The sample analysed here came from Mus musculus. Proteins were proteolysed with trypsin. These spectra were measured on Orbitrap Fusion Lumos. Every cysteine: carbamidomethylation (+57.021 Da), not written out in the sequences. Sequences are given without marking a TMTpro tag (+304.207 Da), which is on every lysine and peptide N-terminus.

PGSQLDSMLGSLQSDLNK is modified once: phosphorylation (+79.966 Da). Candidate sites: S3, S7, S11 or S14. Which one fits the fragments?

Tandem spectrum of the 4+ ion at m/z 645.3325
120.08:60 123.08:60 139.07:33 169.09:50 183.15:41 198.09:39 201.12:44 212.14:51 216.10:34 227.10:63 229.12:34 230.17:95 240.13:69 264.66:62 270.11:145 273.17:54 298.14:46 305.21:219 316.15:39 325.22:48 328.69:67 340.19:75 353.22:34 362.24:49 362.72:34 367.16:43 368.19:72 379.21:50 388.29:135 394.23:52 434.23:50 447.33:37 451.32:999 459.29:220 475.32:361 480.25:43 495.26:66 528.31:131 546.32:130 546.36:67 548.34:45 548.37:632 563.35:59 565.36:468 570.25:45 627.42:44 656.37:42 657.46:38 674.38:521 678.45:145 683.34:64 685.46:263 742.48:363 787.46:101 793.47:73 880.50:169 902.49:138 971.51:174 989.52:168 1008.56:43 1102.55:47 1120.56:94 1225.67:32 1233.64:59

The observation of y5 at 880.50 and y6 at 1008.56 is consistent with S11 and inconsistent with S14. The site that agrees with b7 at 989.52, b8 at 1120.56 and b9 at 1233.64 is S11 and not S7. What is seen for b4 at 674.38, b6 at 902.49 and b7 at 989.52 fits S11 and does not fit S3. The site turns out to be S11: PGSQLDSMLGS(ph)LQSDLNK.

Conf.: highly likely, 95%
Fragment ions: y1 451.32; b4 674.38; y2 565.36; b2 459.29; whole tag 305.21; b7-H2O 971.51; y5 880.50; b7 989.52; y3 678.45; b6 902.49; b3-H2O 528.31; b3 546.32; b5 787.46; b8 1120.56; y4 793.47; b9 1233.64; b8-H2O 1102.55; int LDS-H2O 298.14; y2-NH3 548.34; int LD-CO 201.12; y6 1008.56; b4-H2O 656.37; int SQ-H2O 198.09; int LDS 316.15; int SQ 216.10; int LD 229.12